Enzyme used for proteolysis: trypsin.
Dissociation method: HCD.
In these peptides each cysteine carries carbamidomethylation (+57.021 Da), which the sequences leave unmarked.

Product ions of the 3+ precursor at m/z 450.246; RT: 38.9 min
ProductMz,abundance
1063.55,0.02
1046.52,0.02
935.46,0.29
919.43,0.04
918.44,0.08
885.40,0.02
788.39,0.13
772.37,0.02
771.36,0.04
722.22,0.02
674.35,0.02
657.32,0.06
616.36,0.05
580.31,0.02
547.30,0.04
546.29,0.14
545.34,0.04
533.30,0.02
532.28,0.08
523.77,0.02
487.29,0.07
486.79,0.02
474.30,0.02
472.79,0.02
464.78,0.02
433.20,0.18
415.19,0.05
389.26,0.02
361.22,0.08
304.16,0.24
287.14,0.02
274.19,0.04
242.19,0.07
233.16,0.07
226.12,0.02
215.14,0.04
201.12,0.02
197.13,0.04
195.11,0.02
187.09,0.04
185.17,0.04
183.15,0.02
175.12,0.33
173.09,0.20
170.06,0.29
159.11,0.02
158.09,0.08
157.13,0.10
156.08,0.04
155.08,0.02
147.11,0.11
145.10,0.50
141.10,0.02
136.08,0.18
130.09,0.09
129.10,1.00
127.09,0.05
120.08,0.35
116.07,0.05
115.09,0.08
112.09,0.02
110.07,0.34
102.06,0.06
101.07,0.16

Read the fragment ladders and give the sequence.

The precursor has m/z 450.246 and charge 3+, which gives a neutral mass of 1347.716 Da.

Here is the y series, read from the C-terminus and starting from water plus a proton (19.018):
y1 175.12: +156.10 = R
y2 304.16: +129.04 = E
y3 433.20: +129.04 = E
y4 546.29: +113.09 = L/I
y5 674.35: +128.06 = Q
y6 788.39: +114.04 = N
y7 935.46: +147.07 = F
y8 1063.55: +128.09 = K
Last y ion to MH+: 285.17 = residues left unassigned

So far the sequence reads (285.17 Da)KFNQLEER, with masses in place of the unread parts. Leu and Ile weigh the same, so both are written L.

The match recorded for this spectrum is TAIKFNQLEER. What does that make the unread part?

285.17 Da is TAI, whose residues add up to 285.169.
Total: 1347.715 Da calculated, 1347.716 Da from the precursor.

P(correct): 0.99
Labelled peaks: 101.07 (Imm-Q) | 102.06 (Imm-E) | 112.09 (Imm-R-NH3) | 120.08 (Imm-F) | 145.10 (a2) | 155.08 (b2-H2O) | 158.09 (y1-NH3) | 173.09 (b2) | 175.12 (y1) | 242.19 (internal IK) | 287.14 (y2-NH3) | 304.16 (y2) | 389.26 (internal IKF) | 415.19 (y3-H2O) | 433.20 (y3) | 523.77 (y8-NH3++) | 532.28 (y8++) | 546.29 (y4) | 580.31 (y9-NH3++) | 657.32 (y5-NH3) | 674.35 (y5) | 771.36 (y6-NH3) | 788.39 (y6) | 918.44 (y7-NH3) | 935.46 (y7) | 1046.52 (y8-NH3) | 1063.55 (y8)